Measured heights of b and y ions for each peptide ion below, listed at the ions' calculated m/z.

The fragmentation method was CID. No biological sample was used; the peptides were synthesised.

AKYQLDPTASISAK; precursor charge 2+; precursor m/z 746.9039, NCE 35
(305.182 5) <y3>
(363.203 7) <b3>
(387.721 1) <y8(2+)>
(418.266 3) <y4>
(445.235 2) <y9(2+)>
(491.261 5) <b4>
(501.777 2) <y10(2+)>
(505.298 7) <y5>
(538.275 2) <b10(2+)>
(576.335 7) <y6>
(594.817 1) <b11(2+)>
(604.345 14) <b5>
(638.333 4) <b12(2+)>
(647.338 8) <y12(2+)>
(673.851 8) <b13(2+)>
(677.383 7) <y7>
(711.385 20) <y13(2+)>
(719.372 81) <b6>
(774.436 100) <y8>
(816.425 2) <b7>
(889.463 54) <y9>
(917.473 3) <b8>
(988.510 7) <b9>
(1002.547 36) <y10>
(1075.542 4) <b10>
(1130.605 18) <y11>
(1188.626 7) <b11>
(1275.658 4) <b12>
(1293.668 34) <y12>
(1346.695 5) <b13>

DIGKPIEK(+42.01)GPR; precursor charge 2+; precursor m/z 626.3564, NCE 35
(329.193 2) <y3>
(414.235 2) <b4>
(419.743 4) <y7(2+)>
(483.790 3) <y8(2+)>
(499.299 5) <y4>
(511.287 1) <b5>
(512.301 18) <y9(2+)>
(568.843 23) <y10(2+)>
(741.425 1) <y6>
(753.414 3) <b7>
(838.478 100) <y7>
(923.520 1) <b8>
(1023.595 5) <y9>

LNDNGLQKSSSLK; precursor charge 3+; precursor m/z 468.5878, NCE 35
(228.134 7) <b2>
(325.198 3) <y6(2+)>
(343.161 1) <b3>
(434.261 2) <y4>
(445.769 2) <y8(2+)>
(457.204 29) <b4>
(474.280 5) <y9(2+)>
(521.293 4) <y5>
(531.301 14) <y10(2+)>
(588.815 100) <y11(2+)>
(629.325 2) <b12(2+)>
(645.836 89) <y12(2+)>

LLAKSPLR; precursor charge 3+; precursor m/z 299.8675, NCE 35
(175.119 4) <y1>
(193.132 3) <y3(2+)>
(227.175 27) <b2>
(236.648 4) <y4(2+)>
(257.173 3) <b5(2+)>
(288.203 4) <y2>
(336.214 100) <y6(2+)>
(385.256 5) <y3>
(392.756 38) <y7(2+)>
(426.307 3) <b4>
(472.288 8) <y4>

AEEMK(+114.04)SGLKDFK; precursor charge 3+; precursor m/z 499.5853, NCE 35
(201.087 16) <b2>
(294.181 59) <y2>
(330.130 4) <b3>
(397.724 3) <y7(2+)>
(409.208 1) <y3>
(461.170 12) <b4>
(480.726 14) <b8(2+)>
(518.793 5) <y8(2+)>
(537.303 2) <y4>
(544.774 5) <b9(2+)>
(584.313 18) <y9(2+)>
(602.287 100) <b10(2+)>
(648.834 91) <y10(2+)>
(675.822 2) <b11(2+)>
(703.308 3) <b5>
(713.356 9) <y11(2+)>
(790.340 1) <b6>
(960.445 2) <b8>

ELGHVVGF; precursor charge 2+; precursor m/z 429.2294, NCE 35
(166.086 35) <y1>
(223.108 100) <y2>
(243.134 3) <b2>
(322.176 6) <y3>
(346.690 1) <b7(2+)>
(364.708 3) <y7(2+)>
(421.245 25) <y4>
(536.283 3) <b5>
(615.325 8) <y6>
(635.351 14) <b6>
(692.373 6) <b7>

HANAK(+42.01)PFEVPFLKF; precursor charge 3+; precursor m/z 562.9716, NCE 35
(166.086 5) <y1>
(209.103 1) <b2>
(282.648 8) <b5(2+)>
(294.181 11) <y2>
(326.197 8) <y5(2+)>
(331.174 2) <b6(2+)>
(375.731 2) <y6(2+)>
(394.183 2) <b4>
(404.709 6) <b7(2+)>
(407.265 2) <y3>
(469.230 14) <b8(2+)>
(518.764 39) <b9(2+)>
(554.334 2) <y4>
(640.825 4) <b11(2+)>
(651.386 40) <y5>
(682.884 1) <y11(2+)>
(697.367 42) <b12(2+)>
(750.455 13) <y6>
(761.414 100) <b13(2+)>
(808.410 1) <b7>
(879.497 9) <y7>
(937.453 8) <b8>
(1026.566 2) <y8>
(1036.521 8) <b9>
(1123.619 11) <y9>
(1393.726 2) <b12>

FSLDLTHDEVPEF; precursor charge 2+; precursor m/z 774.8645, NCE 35
(392.182 42) <y3>
(491.250 2) <y4>
(627.804 2) <b11(2+)>
(692.325 7) <b12(2+)>
(735.320 1) <y6>
(1058.479 3) <b9>
(1157.547 100) <b10>

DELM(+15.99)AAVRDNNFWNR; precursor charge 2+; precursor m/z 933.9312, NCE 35
(811.896 3) <y13(2+)>
(850.395 4) <y6>
(876.418 4) <y14(2+)>
(902.440 100) <b8>
(1017.467 2) <b9>